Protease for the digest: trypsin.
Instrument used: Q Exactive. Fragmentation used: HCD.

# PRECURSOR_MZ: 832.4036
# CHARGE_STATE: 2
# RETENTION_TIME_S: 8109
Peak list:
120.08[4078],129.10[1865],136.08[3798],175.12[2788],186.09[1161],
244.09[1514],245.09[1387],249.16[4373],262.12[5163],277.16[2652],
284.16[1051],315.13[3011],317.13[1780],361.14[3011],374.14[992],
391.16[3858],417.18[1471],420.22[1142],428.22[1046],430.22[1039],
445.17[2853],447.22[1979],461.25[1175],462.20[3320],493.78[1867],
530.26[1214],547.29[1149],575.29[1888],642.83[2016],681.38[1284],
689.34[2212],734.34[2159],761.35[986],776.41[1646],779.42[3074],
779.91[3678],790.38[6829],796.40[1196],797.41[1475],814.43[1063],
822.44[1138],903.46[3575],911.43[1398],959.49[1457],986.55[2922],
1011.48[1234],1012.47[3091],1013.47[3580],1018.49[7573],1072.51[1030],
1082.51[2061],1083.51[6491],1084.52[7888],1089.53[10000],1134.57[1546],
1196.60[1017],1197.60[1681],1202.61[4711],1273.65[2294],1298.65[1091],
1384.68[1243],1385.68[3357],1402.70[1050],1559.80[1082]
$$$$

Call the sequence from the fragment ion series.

Charge 2+ and m/z 832.4036 put the neutral mass of the precursor at 1662.793 Da.

y ladder, read from the C-terminal end, beginning with water plus a proton (19.018):
y1 175.12: +156.10 = R
y 461.25: +286.13 = a stretch of undetermined residues
y 689.34: +228.09 = a gap (could be M + P, or N + N, in either order)
y 790.38: +101.04 = T
y 903.46: +113.08 = L/I
y 1018.49: +115.03 = D
y 1202.61: +184.12 = a gap (could be A + L/I, in either order)
y 1273.65: +71.04 = A
y 1402.70: +129.05 = E
Gap between the last y ion and the whole peptide (MH+): 261.10 = a gap (could be F + N, in either order)

b ions in order from the N-terminus, measured from a proton (1.007):
b2 262.12: +261.11 = a gap (could be F + N, in either order)
b3 391.16: +129.04 = E
b4 462.20: +71.04 = A
b5 575.29: +113.09 = L/I
b 761.35: +186.06 = a gap (could be W, or A + D, or E + G, in either order)
b 1089.53: +328.18 = a stretch of undetermined residues

The complement of y 1018.49 lies 71.03 from b 575.29: A
The complement of y 689.34 lies 114.06 from b 1089.53: N
The complement of y 461.25 lies 114.03 from b 1089.53: N

Combined: (261.11 Da)EALADLTNN(286.13 Da)R. These steps give only the mass of each gap. Mass does not tell L from I, so L stands for either.

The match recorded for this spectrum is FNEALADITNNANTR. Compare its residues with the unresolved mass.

261.11 Da is FN, whose residues add up to 261.111.
286.13 Da is ANT, whose residues add up to 286.128.
Peptide mass: 1662.796 Da (calculated).

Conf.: secure
Fragment annotation: 175.12 y1, 461.25 y4, 689.34 y6, 790.38 y7, 903.46 y8, 1018.49 y9, 1202.61 y11, 1273.65 y12, 1402.70 y13, 262.12 b2, 391.16 b3, 462.20 b4, 575.29 b5, 761.35 b7, 1089.53 b10, 1384.68 y13-18, 245.09 b2-17, 374.14 b3-17, 445.17 b4-17, 547.29 a5, 186.09 NA internal, 244.09 NE internal, 315.13 NEA internal, 428.22 NEAL internal, 120.08 F immonium